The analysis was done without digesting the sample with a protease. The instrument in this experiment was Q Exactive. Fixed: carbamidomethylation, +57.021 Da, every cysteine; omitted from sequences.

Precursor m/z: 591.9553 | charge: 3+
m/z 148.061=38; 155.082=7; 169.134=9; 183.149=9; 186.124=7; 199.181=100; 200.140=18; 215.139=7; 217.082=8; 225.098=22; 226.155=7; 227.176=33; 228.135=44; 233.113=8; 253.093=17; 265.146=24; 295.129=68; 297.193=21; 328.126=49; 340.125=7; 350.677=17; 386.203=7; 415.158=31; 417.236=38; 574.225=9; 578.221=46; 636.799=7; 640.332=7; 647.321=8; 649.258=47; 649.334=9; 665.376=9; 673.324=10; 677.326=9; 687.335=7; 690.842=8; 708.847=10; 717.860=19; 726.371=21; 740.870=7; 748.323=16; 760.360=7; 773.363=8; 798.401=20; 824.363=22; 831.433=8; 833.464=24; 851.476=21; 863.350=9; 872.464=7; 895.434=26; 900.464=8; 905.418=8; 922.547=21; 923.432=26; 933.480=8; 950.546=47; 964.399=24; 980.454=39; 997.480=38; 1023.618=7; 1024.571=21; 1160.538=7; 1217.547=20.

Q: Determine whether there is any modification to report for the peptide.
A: Yes, the peptide bears oxidation on M6.

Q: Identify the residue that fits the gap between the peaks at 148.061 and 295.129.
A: The separation is 147.068, consistent with phenylalanine (F) at residue mass 147.068.

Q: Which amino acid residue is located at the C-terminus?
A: E (glutamate).

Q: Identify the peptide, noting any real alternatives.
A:
* EERVYM[+15.9949]VGKANSVFE	confident, 99%

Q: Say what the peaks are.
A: 148.061 y1 +E, 295.129 y2 +F, 677.326 b5, 824.363 b6 +M[+15.9949], 923.432 b7 +V, 980.454 b8 +G, 647.321 b11++ +KAN, 690.842 b12++ +S, 933.480 y9-NH3, 760.360 b6-CH4SO, 905.418 b7-H2O, 649.334 a5, 895.434 a7

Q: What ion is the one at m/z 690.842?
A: At m/z 690.842 the ion is b12++, which denotes the first 12 residues (EERVYMVGKANS), charge 2+.

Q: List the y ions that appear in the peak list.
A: y1 and y2.

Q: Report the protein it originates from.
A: Renin receptor (Atp6ap2, Q9CYN9, Mus musculus), residues 132 to 146.

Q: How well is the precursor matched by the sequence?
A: theoretical_mz=591.9541; error=+2.1 ppm.